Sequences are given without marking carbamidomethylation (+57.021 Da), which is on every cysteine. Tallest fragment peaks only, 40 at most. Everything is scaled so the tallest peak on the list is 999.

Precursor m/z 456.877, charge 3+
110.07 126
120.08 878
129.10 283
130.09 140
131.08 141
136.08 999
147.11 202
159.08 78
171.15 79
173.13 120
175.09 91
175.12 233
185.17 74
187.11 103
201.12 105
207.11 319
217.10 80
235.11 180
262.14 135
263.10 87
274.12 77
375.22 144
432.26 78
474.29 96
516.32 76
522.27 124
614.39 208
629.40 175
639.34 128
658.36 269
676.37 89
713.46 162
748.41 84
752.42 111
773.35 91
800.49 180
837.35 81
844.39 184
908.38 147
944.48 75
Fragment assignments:
- y1 +R, 175.12
- y6, 837.35
- y7 +A, 908.38
- b2 +FD, 263.10
- y6-CH4SO, 773.35
- y7-CH4SO, 844.39
- a2, 235.11
- Imm-H, 110.07
- Imm-F, 120.08
Proposed peptide: FDVVAACHFM[+15.9949]R
Estimated confidence: fairly high, 90%
Other candidates: n/a
Mods: oxidation on M10
Formula: C60H89N17O16S2
Calculated mass: 1367.6115 Da
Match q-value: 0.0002
Taxon: Trypanosoma brucei
Residues whose order the peaks leave open: F1-D2, A6-M10

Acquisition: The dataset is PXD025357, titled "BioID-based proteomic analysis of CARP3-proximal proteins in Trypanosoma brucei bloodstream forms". The specimen is from Trypanosoma brucei. Recorded for this sample: material: cells; time: bloodstream form. enzyme=trypsin. Mass spectrometer used: Q Exactive. These are deconvoluted peaks, so an ion of higher charge, the precursor included, can appear at its 1+ m/z.